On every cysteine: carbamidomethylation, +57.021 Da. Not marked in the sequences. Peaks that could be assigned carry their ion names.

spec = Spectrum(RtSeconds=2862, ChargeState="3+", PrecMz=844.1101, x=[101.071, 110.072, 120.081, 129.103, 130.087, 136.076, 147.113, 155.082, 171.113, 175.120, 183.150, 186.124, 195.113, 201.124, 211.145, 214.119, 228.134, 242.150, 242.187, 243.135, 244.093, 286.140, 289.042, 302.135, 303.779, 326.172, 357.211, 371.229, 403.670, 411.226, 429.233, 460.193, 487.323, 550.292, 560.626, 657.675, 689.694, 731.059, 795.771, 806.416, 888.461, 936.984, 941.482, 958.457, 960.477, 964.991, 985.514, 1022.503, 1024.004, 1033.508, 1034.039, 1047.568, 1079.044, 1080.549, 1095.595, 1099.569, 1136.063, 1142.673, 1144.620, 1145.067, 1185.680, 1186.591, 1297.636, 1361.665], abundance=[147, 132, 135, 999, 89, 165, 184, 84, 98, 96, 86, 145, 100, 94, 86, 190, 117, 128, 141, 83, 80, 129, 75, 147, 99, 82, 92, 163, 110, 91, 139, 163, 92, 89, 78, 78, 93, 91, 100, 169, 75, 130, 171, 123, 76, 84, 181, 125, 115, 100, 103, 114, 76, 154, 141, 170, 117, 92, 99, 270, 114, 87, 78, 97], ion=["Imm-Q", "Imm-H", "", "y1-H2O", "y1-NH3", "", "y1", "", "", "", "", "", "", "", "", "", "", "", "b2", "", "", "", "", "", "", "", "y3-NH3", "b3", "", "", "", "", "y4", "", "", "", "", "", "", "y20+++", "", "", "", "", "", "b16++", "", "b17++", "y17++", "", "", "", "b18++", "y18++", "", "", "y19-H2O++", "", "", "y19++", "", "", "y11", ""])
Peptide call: IKELEELLHQHEVENSDLQVK [0.90]
Mass error: +0.4 ppm | Residues the ladder does not order: E5-Q10, H11-S16, Q19-V20

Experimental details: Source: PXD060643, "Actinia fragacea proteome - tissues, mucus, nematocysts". Species of origin: Actinia fragacea. The sample: extract: SDT buffer protein extract, trypsin digest. The protein sample was treated with trypsin for digestion. Acquisition: HCD on Q Exactive HF.